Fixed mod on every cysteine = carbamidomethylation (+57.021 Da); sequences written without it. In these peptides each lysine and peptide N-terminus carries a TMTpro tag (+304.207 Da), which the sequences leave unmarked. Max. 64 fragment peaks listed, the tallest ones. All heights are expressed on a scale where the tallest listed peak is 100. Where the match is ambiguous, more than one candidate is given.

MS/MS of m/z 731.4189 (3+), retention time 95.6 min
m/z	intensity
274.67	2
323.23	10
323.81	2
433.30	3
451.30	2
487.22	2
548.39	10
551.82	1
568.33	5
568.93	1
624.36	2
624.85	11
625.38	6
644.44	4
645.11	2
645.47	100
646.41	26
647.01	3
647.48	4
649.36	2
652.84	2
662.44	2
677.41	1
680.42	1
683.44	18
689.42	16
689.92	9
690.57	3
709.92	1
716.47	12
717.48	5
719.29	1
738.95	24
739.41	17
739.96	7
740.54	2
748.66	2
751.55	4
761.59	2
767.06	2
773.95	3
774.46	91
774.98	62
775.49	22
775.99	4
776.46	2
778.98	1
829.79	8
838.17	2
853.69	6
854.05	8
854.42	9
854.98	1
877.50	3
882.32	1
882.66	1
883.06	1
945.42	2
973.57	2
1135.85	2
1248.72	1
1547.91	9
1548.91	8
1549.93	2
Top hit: QPFSIEEIEVAPPK
ID confidence: high
Runners-up: -
Calculated monoisotopic mass: 2191.2386 Da; Mass error: -1.7 ppm; Intensity explained: 57%; Backbone bonds with an ion: 7 of 13; Observed mass: 2191.235 Da; Order not shown by the fragments: Q1-I5, P13-K14
What each peak is:
y(3)++ 323.23
y(2) 548.39
b(7)++ 568.33
b(8)++ 624.85
y(3) 645.47
y(3) 13C 646.41
b(9)++ 689.42
y(4) 716.47
y(4) 13C 717.48
b(10)++ 738.95
b(11)++ 774.46
b(5) 877.50
b(8) 1248.72
b(11) 1547.91
b(11) 13C 1548.91

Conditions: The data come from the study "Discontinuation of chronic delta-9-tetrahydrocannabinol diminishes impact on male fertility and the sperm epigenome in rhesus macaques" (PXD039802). Species: Macaca mulatta. Sample conditions: run type: fraction series; material: seminal fluid; mixed conditions: pre-THC, moderate THC, heavy THC and post-discontinuation samples plus pooled reference. Digestion was done with trypsin. Instrument: Orbitrap Fusion. Expect fragment mass errors of up to 0.5 m/z.